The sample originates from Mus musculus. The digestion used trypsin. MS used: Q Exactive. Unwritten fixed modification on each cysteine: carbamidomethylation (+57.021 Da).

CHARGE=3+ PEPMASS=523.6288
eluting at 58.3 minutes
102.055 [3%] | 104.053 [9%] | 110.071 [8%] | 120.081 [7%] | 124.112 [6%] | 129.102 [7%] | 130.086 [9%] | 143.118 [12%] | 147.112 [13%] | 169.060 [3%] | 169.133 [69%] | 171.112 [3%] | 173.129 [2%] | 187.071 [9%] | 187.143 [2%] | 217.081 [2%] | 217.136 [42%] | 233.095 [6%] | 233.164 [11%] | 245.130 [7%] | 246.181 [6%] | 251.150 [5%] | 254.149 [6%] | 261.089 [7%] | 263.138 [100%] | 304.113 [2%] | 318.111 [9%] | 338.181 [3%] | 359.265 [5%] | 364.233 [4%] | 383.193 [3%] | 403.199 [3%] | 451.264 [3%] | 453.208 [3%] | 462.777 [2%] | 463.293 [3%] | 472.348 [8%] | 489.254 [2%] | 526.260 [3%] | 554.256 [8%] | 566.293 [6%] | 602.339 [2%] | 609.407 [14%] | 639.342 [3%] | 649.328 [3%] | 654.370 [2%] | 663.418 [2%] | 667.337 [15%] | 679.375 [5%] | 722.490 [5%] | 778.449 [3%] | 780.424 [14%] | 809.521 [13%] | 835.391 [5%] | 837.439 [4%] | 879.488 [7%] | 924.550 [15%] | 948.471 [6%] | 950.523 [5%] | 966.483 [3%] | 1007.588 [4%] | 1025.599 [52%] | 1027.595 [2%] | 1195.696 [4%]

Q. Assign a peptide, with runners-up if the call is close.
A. LMEGITDSLHLLVK
Reliability: 0.99
Alternatives: none close

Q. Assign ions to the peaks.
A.
  147.112 y1
  246.181 y2
  359.265 y3
  472.348 y4
  609.407 y5
  722.490 y6
  809.521 y7
  924.550 y8
  462.777 y8^2+
  1025.599 y9
  1195.696 y11
  245.130 b2
  129.102 y1-H2O
  130.086 y1-NH3
  1007.588 y9-H2O
  217.136 a2
  304.113 int(TDS)
  318.111 int(MEG)
  338.181 int(SLH)
  364.233 int(LHL)
  451.264 int(SLHL)
  453.208 int(DSLH)
  102.055 immonium E
  104.053 immonium M
  110.071 immonium H

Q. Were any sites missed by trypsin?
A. Zero missed sites.

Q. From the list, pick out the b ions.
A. b2.

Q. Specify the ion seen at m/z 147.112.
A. That peak, m/z 147.112, is y1: the last residue (K), charge 1+.

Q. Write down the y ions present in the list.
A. y1, y2, y3, y4, y5, y6, y7, y8, y9 and y11.